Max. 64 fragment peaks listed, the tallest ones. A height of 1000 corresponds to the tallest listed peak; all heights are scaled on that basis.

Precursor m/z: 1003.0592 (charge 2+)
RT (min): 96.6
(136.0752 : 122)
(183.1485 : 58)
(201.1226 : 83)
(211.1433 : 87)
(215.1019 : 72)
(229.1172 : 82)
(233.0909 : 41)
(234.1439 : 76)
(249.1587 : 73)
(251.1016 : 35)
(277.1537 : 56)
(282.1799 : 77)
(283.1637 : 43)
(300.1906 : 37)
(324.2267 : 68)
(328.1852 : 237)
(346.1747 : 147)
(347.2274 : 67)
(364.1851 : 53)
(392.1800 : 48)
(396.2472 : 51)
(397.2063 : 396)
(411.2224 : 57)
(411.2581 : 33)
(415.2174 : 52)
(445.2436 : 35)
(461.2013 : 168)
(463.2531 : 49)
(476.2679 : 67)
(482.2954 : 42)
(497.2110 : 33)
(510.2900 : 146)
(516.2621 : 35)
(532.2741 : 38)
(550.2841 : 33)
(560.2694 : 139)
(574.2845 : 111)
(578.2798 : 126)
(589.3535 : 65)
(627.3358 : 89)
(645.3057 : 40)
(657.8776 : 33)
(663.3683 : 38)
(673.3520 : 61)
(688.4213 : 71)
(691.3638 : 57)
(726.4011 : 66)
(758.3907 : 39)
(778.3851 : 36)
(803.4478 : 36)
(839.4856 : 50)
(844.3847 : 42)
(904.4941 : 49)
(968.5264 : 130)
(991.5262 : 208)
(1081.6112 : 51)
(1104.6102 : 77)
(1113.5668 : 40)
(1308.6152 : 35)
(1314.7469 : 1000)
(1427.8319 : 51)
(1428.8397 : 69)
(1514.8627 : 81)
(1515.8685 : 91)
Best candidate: VDIYSLPLISTDVLEISK, probability 0.99
Mass error: +0.4 ppm; From protein: Nucleoporin POM152 (POM152, P39685); Organism: Saccharomyces cerevisiae; Precursor neutral mass: 2004.104 Da; Order not fixed by the main ion series: V1-D2, P7-L8, S17-K18
Ion assignments: 136.0752 [immonium Y], 183.1485 [LP-CO internal], 201.1226 [SL internal], 211.1433 [LP internal], 215.1019 [b2], 229.1172 [DI internal], 233.0909 [YS-H2O internal], 234.1439 [y2], 249.1587 [IY-CO internal], 251.1016 [YS internal], 277.1537 [IY internal], 300.1906 [a3], 324.2267 [LPL internal], 328.1852 [b3], 346.1747 [IYS-H2O internal], 347.2274 [y3], 364.1851 [IYS internal], 392.1800 [DIY internal], 411.2581 [SLPL internal], 476.2679 [y4], 550.2841 [a5], 560.2694 [b5-H2O], 578.2798 [b5], 589.3535 [y5], 627.3358 [PLISTD internal], 657.8776 [y12(2+)], 663.3683 [a6], 673.3520 [b6-H2O], 688.4213 [y6], 691.3638 [b6], 803.4478 [y7], 904.4941 [y8], 991.5262 [y9], 1104.6102 [y10], 1314.7469 [y12], 1427.8319 [y13], 1428.8397 [y13 iso1], 1514.8627 [y14], 1515.8685 [y14 iso1]

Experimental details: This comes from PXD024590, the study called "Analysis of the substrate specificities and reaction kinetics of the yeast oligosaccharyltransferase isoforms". The sample under study is from Saccharomyces cerevisiae. Sample conditions: strain: BY4742 derivative; material: purified oligosaccharyltransferase complex; genotype: OST3 complex only (ost6 deletion, OST3 overexpression, OST4-1D4 tag); extract: tryptic peptides, EndoH deglycosylated. Proteolytic enzyme: trypsin. The instrument in this experiment was Q Exactive; ions were fragmented by HCD.